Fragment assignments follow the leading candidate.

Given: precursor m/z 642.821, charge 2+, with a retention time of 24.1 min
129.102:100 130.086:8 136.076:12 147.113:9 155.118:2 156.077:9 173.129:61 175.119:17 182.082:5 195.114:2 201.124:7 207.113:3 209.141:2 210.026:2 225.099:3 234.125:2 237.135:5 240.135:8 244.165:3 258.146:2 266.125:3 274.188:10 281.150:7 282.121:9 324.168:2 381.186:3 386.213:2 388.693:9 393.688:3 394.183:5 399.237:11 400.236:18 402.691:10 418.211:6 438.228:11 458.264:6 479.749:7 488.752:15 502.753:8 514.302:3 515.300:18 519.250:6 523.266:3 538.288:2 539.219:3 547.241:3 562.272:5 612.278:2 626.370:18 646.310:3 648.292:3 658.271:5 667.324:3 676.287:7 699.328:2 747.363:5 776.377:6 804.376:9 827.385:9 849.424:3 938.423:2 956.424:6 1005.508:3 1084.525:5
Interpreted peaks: immonium Y 136.08, a2 173.13, y1 182.08, b2 201.12, int GAH 266.13, y2 281.15, int HGS 282.12, int SHV 324.17, y3 418.21, b4 458.26, b10++ 502.75, y5 562.27, y6 699.33, y8 827.39, b9-H2O 849.42, y9-H2O 938.42, y9 956.42, y10 1084.53
Proposed peptides:
  SIKEGAHGSHVY	0.99
PTMs: none
Formula: C56H85N17O18
Calculated mass: 1283.6258 Da
Cleavages seen: 8 of 11
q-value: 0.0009
Neutral mass: 1283.627 Da
Specificity: one end was not made by the enzyme
Residues the ladder does not order: S1-I2, G5-A6, G8-S9

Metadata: Enzyme: trypsin. How were the spectra acquired? On Q Exactive, using HCD.